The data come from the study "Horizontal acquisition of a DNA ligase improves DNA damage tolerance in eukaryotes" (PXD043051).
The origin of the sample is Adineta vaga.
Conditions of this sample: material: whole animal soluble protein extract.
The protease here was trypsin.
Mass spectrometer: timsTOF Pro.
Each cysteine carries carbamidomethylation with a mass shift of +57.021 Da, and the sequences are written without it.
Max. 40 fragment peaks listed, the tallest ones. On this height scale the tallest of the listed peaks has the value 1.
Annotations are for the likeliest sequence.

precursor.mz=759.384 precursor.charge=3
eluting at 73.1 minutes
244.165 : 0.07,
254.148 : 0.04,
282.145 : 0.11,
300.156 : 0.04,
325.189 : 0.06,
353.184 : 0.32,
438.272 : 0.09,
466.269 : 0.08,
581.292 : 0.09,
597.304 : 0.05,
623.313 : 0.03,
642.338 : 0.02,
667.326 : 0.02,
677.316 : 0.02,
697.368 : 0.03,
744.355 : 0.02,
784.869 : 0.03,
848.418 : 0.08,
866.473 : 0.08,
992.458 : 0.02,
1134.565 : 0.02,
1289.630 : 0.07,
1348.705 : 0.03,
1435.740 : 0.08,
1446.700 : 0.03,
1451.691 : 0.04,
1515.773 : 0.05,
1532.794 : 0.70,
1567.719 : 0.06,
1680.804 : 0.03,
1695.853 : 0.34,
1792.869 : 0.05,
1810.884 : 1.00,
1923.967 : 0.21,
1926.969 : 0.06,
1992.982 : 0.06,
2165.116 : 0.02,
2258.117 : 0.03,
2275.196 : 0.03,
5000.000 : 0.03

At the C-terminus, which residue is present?
Lysine, written K.

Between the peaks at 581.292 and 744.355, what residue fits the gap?
Delta = 163.063; match: tyrosine (Y) (residue mass 163.063).

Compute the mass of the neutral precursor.
Subtract 1.00728 from the m/z and multiply the result by 3: 2275.130 Da.

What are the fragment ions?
{"244.165": "y2 +PK", "597.304": "y5 +THD", "866.473": "y8 +GIV", "1134.565": "y10 +MH", "1348.705": "y12 +LT", "1435.740": "y13 +S", "1532.794": "y14 +P", "1695.853": "y15 +Y", "848.418": "y15²⁺", "1810.884": "y16 +D", "1923.967": "y17 +I", "2165.116": "y20 +GIA", "282.145": "b3 +[Gln->pyro-Glu]-QGI", "353.184": "b4 +A", "466.269": "b5 +I", "581.292": "b6 +D", "744.355": "b7 +Y", "1515.773": "y14-NH3", "1792.869": "y16-H2O", "254.148": "a3", "325.189": "a4", "438.272": "a5", "300.156": "int AID", "667.326": "int PSLTMH"}

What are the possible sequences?
[Gln->pyro-Glu]-QGIAIDYPSLTMHGIVTHDPK 99%

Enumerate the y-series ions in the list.
y2, y5, y8, y10, y12, y13, y14, y15, y16, y17 and y20.

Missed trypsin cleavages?
There are none.

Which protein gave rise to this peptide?
Methylosome subunit pICln (EDS130_LOCUS13640, A0A814F8A0, Adineta ricciae), residues 55 to 75; number of other genes with the same peptide: 7.

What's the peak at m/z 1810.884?
That's y16 at m/z 1810.884, in other words the last 16 residues (DYPSLTMHGIVTHDPK), charge 1+.